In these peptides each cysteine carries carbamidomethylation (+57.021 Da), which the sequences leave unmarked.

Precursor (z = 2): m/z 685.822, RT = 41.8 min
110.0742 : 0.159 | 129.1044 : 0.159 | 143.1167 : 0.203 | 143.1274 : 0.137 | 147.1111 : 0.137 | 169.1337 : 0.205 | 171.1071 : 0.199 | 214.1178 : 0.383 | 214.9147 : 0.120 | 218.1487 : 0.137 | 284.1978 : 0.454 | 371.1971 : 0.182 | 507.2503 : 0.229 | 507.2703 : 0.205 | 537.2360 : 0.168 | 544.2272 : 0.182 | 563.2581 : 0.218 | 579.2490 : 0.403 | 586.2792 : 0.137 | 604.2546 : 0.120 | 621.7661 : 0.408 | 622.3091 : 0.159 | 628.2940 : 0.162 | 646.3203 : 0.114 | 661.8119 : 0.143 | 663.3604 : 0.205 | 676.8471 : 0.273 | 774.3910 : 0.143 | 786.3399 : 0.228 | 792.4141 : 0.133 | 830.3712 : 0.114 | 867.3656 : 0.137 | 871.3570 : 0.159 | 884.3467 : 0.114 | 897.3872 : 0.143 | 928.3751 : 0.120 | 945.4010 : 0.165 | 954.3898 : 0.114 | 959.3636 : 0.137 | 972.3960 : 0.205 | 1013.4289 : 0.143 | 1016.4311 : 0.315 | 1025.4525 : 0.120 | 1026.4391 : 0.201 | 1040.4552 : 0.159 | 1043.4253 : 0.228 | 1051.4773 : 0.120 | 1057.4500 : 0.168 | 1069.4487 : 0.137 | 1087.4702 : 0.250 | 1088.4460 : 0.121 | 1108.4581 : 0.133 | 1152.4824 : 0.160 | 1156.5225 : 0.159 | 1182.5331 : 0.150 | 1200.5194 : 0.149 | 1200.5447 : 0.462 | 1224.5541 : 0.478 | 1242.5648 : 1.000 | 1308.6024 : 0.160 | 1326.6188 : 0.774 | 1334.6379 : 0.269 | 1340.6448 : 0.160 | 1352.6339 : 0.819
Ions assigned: y1 +K 147.1111, y2 +A 218.1487, y7 663.3604, y8 +E 792.4141, y9 +D[Cation:Ca] 945.4010, y10 +A 1016.4311, y11 +A 1087.4702, y11^2 544.2272, y12 +L 1200.5447, b3 +GIL 284.1978, b6 +AAD[Cation:Ca] 579.2490, b13 1224.5541, y1-H2O 129.1044, y8-H2O 774.3910, y9-NH3 928.3751, y11-H2O 1069.4487, y12-H2O 1182.5331, a2 143.1167
Proposed sequence: GILAADESTGSIAK plus a calcium ion in place of two protons (+37.947 Da), site not determined
Certainty: high

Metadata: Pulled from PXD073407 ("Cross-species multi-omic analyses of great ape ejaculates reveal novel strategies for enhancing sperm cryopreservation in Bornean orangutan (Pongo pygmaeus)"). Organisms in this study: Pan troglodytes and Pongo pygmaeus. Conditions of this sample: material: sperm cells. Protease used: trypsin. MS instrument: Orbitrap Fusion.